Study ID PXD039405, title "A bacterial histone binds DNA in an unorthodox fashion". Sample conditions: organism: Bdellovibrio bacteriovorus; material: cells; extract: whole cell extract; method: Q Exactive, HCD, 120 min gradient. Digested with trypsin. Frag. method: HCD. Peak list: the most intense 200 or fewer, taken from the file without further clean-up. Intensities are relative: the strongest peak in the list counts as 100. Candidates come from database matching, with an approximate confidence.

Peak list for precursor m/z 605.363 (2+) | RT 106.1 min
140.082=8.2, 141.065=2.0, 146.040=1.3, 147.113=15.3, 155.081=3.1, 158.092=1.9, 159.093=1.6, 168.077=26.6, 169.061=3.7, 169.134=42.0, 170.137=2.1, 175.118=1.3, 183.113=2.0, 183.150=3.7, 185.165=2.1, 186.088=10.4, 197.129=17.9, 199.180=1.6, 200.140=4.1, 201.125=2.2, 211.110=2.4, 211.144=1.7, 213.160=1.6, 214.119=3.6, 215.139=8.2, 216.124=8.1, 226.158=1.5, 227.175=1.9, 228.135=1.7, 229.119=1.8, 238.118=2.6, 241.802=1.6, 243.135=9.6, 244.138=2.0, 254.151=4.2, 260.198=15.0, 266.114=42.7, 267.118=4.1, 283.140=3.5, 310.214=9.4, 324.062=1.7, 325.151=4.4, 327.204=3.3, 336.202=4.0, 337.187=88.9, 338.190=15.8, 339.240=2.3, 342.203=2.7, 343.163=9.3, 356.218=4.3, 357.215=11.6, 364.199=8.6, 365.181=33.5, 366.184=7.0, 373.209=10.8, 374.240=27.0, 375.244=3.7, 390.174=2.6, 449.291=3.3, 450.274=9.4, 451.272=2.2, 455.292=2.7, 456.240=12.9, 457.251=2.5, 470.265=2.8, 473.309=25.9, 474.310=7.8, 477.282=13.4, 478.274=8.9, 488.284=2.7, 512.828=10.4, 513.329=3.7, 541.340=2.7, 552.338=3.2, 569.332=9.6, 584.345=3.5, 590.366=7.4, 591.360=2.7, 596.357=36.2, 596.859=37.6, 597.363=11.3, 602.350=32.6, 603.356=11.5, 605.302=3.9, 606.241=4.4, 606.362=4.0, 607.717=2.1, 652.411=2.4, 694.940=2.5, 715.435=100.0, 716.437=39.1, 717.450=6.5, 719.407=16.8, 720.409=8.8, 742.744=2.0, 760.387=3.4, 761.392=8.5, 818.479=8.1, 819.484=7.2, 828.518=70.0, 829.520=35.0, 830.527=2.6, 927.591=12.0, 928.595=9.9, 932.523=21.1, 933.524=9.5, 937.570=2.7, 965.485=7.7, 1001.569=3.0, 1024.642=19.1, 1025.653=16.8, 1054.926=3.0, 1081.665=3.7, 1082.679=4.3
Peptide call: QGPVILEVNLK
Estimated probability: 99%
PTMs: none | Share of listed intensity explained: 77% | Bonds covered: 10 of 10 | Observed mass: 1208.711 Da
Marked peaks:
y1	147.113
y2	260.198
y3	374.240
y4	473.309
y5	602.350
y6	715.435
y7	828.518
y8	927.591
y9	1024.642
y9++	512.828
y10	1081.665
y10++	541.340
b2	186.088
b3	283.140
y3-NH3	357.215
y5-H2O	584.345
y8-H2O++	455.292
b2-H2O	168.077
b2-NH3	169.061
b3-NH3	266.114
b4-H2O	364.199
b4-NH3	365.181
b5-H2O	477.282
b6-H2O	590.366
b7-H2O	719.407
b8-H2O	818.479
b9-H2O	932.523
a2	158.092
p-H2O++	596.357
int. GP	155.081
int. PV-CO	169.134
int. VI-CO	185.165
int. PV	197.129
int. IL-CO	199.180
int. NL-CO	200.140
int. EV-CO	201.125
int. EV-H2O	211.110
int. VI	213.160
int. VN	214.119
int. LE-CO	215.139
int. IL	227.175
int. NL	228.135
int. EV	229.119
int. LE	243.135
int. GPV	254.151
int. PVI	310.214
int. EVN-H2O	325.151
int. VNL	327.204
int. LEV	342.203
int. EVN	343.163
int. ILE	356.218
int. PVILE	552.338
int. PV-CO isotope	170.137
int. LE isotope	244.138
b3-NH3 isotope	267.118
b4-NH3 isotope	366.184
y3 isotope	375.244
y4 isotope	474.310
y9++ isotope	513.329
p-H2O++ isotope	596.859
p-H2O++ 2nd isotope	597.363
y5 isotope	603.356
y6 isotope	716.437
b7-H2O isotope	720.409
b8-H2O isotope	819.484
y7 isotope	829.520
y7 2nd isotope	830.527
y8 isotope	928.595
b9-H2O isotope	933.524
y9 isotope	1025.653